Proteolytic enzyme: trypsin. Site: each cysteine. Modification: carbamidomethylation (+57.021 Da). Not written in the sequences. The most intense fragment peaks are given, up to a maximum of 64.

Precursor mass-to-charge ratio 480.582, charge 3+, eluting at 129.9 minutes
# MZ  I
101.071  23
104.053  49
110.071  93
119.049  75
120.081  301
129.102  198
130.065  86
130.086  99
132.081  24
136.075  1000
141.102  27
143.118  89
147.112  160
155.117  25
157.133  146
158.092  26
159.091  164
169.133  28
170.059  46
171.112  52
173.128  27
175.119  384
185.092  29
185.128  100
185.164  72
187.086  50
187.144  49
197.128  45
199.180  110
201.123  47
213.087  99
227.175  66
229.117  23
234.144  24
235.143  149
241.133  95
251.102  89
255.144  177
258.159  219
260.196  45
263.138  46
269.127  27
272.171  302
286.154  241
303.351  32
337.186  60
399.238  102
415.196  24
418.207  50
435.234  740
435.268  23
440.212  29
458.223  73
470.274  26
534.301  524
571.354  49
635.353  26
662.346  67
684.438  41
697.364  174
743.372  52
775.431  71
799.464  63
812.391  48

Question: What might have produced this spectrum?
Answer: WVLAGTDYVYPR
Confidence: secure

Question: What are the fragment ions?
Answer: 136.075 (imm. Y), 157.133 (internal LA-CO), 158.092 (y1-NH3), 159.091 (imm. W), 175.119 (y1), 185.128 (internal LA), 235.143 (internal YV-CO), 255.144 (y2-NH3), 258.159 (a2), 263.138 (internal YV), 272.171 (y2), 286.154 (b2), 399.238 (b3), 418.207 (y3-NH3), 435.234 (y3), 470.274 (b4), 534.301 (y4), 697.364 (y5), 743.372 (b7), 812.391 (y6)

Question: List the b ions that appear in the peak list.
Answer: b2, b3, b4 and b7.

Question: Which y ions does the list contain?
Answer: y1, y2, y3, y4, y5 and y6.

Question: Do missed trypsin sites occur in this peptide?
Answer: No.